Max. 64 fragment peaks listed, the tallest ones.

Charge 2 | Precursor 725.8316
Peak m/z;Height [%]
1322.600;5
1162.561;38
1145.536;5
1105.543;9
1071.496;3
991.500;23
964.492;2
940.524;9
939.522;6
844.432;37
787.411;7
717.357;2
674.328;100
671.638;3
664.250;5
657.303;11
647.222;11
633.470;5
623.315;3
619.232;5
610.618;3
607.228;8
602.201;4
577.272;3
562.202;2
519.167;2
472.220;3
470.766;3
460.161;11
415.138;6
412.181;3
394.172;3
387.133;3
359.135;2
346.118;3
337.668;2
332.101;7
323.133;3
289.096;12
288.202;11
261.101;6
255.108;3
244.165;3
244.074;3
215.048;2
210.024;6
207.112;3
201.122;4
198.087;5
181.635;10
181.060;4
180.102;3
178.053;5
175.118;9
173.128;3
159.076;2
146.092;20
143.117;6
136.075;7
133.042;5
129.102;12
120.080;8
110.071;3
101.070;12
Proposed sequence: (cam)-AC(cam)GNFGIPC(cam)ELR [probable]
Monoisotopic mass: 1449.6493 Da
Precursor error: -0.5 ppm
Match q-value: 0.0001
Protein: Bifunctional phosphoribosylaminoimidazole carboxylase/phosphoribosylaminoimidazole succinocarboxamide synthetase (Paics, Q9DCL9)
Taxon: Mus musculus
Observed mass: 1449.649 Da
Order not fixed by the main ion series: C9-E10
Assignments: 674.328 y5, 1162.561 y10, 844.432 y7, 991.500 y8, 101.070 a1, 289.096 b2, 288.202 y2, 647.222 b6-NH3, 460.161 b4, 657.303 y5-NH3, 175.118 y1, 1105.543 y9, 120.080 immonium F, 607.228 b5, 787.411 y6, 332.101 int(C(cam)GN), 261.101 a2, 1145.536 y10-NH3, 664.250 b6, 1322.600 y11, 133.042 immonium C(cam), 346.118 b3, 387.133 int(PC(cam)E), 577.272 y4

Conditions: This one is from Mus musculus. Sample conditions: material: keratinocytes; genotype: Cre-inducible TurboID-MAP3K1 transgenic. Enzymatic digestion was performed using trypsin. Recorded with HCD fragmentation (instrument: Orbitrap Eclipse).